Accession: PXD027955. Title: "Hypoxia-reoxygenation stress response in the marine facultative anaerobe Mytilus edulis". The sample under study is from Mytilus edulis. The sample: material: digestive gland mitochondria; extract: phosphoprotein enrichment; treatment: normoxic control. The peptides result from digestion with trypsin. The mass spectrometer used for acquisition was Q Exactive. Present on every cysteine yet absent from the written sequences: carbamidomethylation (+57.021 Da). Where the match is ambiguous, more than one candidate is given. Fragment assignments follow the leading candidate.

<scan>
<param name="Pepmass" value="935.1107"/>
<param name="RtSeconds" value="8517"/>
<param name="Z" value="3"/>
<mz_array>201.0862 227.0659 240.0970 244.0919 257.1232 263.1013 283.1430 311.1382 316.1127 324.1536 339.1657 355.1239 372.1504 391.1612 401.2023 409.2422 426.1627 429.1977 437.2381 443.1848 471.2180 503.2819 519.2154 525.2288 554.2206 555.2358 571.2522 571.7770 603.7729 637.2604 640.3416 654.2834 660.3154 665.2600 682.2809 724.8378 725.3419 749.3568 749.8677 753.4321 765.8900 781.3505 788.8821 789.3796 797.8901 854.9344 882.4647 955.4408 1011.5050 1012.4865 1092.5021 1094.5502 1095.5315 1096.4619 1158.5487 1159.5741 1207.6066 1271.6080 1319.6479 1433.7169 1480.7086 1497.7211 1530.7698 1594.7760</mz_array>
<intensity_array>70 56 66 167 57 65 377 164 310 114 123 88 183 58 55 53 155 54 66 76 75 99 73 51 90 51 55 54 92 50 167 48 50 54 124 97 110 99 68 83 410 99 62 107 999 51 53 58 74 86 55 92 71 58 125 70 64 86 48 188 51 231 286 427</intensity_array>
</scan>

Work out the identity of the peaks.
503.2819 y4, 640.3416 y5, 753.4321 y6, 882.4647 y7, 1011.5050 y8, 1158.5487 y9, 1271.6080 y10, 1497.7211 y12, 749.3568 y12^2+, 1594.7760 y13, 797.8901 y13^2+, 311.1382 b2, 426.1627 b3, 554.2206 b4, 682.2809 b5, 781.3505 b6, 1096.4619 b9, 1094.5502 y9-CH4SO, 571.2522 y9-NH3^2+, 1433.7169 y12-CH4SO, 1480.7086 y12-NH3, 1530.7698 y13-CH4SO, 765.8900 y13-CH4SO^2+, 788.8821 y13-H2O^2+, 789.3796 y13-NH3^2+, 665.2600 b5-NH3, 283.1430 a2, 654.2834 a5, 201.0862 internal AE, 244.0919 internal DQ, 257.1232 internal QQ, 263.1013 internal FD, 316.1127 internal AED, 324.1536 internal PPE, 372.1504 internal DQQ, 391.1612 internal FDQ, 429.1977 internal AEDL, 437.2381 internal LPPE, 471.2180 internal DQQV, 519.2154 internal FDQQ

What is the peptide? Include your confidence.
  YFDQQVAEDLPPEIM[+15.9949]EELHNLEK: 0.99

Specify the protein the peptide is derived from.
phosphoenolpyruvate carboxykinase (GTP) (MEDL_62346, A0A8S3VAP4), residues 631 to 653.

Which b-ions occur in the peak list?
b2, b3, b4, b5, b6 and b9.

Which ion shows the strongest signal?
m/z 797.8901 is assigned as y13^2+, that is, the last 13 residues (PPEIMEELHNLEK), charge 2+.

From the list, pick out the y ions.
y4, y5, y6, y7, y8, y9, y10, y12 and y13.